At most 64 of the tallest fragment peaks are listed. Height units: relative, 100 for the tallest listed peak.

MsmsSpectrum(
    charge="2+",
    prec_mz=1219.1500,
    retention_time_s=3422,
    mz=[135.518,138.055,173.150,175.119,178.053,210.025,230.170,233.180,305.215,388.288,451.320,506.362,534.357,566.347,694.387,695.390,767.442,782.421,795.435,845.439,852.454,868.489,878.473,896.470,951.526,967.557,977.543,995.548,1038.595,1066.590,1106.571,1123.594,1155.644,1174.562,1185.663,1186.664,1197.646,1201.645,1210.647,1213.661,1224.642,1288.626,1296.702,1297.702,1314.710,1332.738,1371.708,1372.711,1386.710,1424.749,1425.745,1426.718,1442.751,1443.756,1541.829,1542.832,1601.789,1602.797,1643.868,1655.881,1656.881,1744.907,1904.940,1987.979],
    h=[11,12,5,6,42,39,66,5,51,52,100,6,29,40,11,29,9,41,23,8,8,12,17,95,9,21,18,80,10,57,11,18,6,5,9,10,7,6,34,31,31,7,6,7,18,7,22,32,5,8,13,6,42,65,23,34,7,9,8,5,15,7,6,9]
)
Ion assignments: 451.320 -> y1, 995.548 -> b6, 1443.756 -> b10 isotope, 1066.590 -> b7, 305.215 -> intact tag, 1442.751 -> b10, 782.421 -> y4, 566.347 -> y2, 1210.647 -> p-NH3(2+), 1542.832 -> b11 isotope, 1372.711 -> y9 isotope, 1224.642 -> y8, 1213.661 -> b8, 534.357 -> b2, 695.390 -> y3, 1541.829 -> b11, 795.435 -> b4, 1371.708 -> y9, 967.557 -> a6, 1314.710 -> b9, 1123.594 -> y7, 977.543 -> b6-H2O, 878.473 -> b5-H2O, 1425.745 -> b10-NH3, 694.387 -> b3, 1106.571 -> y7-NH3, 1186.664 -> a8 isotope, 1038.595 -> a7, 1987.979 -> y15-NH3, 1185.663 -> a8, 767.442 -> a4, 1424.749 -> b10-H2O, 1297.702 -> b9-H2O isotope, 506.362 -> a2, 1296.702 -> b9-H2O, 1655.881 -> b12
What it could be:
#1 K[TMTpro]TC[Carbamidomethyl]TTVAFTQVNSEDK[TMTpro] | fairly high
Calculated mass: 2436.2816 Da; Share of listed intensity explained: 67%; From protein: Large ribosomal subunit protein eL8 (Rpl7a, P12970); Precursor neutral mass: 2436.285 Da; Order taken from the database: K1-T2, T5-V6

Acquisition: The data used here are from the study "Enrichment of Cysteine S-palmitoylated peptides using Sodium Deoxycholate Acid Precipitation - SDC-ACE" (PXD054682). The study covers Acyrthosiphon pisum and Mus musculus. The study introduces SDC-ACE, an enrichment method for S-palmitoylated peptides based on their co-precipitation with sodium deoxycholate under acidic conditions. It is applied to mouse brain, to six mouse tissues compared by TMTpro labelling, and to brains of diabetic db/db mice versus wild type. Sample details: material: tissue membrane protein fraction (pooled TMT mix of six tissues); tmt channels: kidney, heart, brain, liver, brown adipose tissue, white adipose tissue (2 replicates each), tissue mixture; extract: SDC-ACE enriched de-palmitoylated peptides; method: TMTpro labelling, high pH RP fractionation, Orbitrap Exploris 480, HCD; fraction: high pH fraction 04. The proteins were cleaved with trypsin. MS2 fragmentation method: HCD.